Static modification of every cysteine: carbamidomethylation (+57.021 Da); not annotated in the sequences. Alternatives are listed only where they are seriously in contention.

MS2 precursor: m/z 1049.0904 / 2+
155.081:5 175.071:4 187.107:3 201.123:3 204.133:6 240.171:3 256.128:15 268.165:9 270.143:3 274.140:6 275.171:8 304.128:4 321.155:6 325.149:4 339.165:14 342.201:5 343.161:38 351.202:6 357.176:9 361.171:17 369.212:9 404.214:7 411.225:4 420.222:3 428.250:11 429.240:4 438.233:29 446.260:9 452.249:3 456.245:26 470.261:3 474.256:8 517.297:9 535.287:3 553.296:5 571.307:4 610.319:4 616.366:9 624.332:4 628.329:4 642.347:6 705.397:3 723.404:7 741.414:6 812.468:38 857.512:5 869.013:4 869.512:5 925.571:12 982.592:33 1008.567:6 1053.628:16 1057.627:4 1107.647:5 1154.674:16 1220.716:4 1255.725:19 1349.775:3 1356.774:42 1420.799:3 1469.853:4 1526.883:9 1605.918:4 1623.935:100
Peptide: SSVSLPGITTTAGPLVVLEAGK, probability 0.99
Precursor error: -3.2 ppm; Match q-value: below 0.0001; Precursor neutral mass: 2096.166 Da
Peaks accounted for:
155.081:5(int PG) 175.071:4(b2) 187.107:3(y2-17) 201.123:3(int SL) 204.133:6(y2) 240.171:3(none) 256.128:15(b3-18) 268.165:9(int LPG) 270.143:3(none) 274.140:6(b3) 275.171:8(y3) 304.128:4(none) 321.155:6(none) 325.149:4(none) 339.165:14(none) 342.201:5(int VLE) 343.161:38(b4-18) 351.202:6(none) 357.176:9(none) 361.171:17(b4) 369.212:9(int PGIT) 404.214:7(y4) 411.225:4(none) 420.222:3(none) 428.250:11(none) 429.240:4(none) 438.233:29(none) 446.260:9(a5) 452.249:3(none) 456.245:26(b5-18) 470.261:3(int PGITT) 474.256:8(b5) 517.297:9(y5) 535.287:3(none) 553.296:5(b6-18) 571.307:4(b6) 610.319:4(b7-18) 616.366:9(y6) 624.332:4(none) 628.329:4(b7) 642.347:6(none) 705.397:3(none) 723.404:7(b8-18) 741.414:6(b8) 812.468:38(y17^2) 857.512:5(none) 869.013:4(y18^2) 869.512:5(y18^2+i) 925.571:12(y9) 982.592:33(y10) 1008.567:6(none) 1053.628:16(y11) 1057.627:4(none) 1107.647:5(none) 1154.674:16(y12) 1220.716:4(none) 1255.725:19(y13) 1349.775:3(none) 1356.774:42(y14) 1420.799:3(none) 1469.853:4(y15) 1526.883:9(y16) 1605.918:4(y17-18) 1623.935:100(y17)

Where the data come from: The digesting enzyme was trypsin. Measured on Orbitrap Exploris 480 (HCD).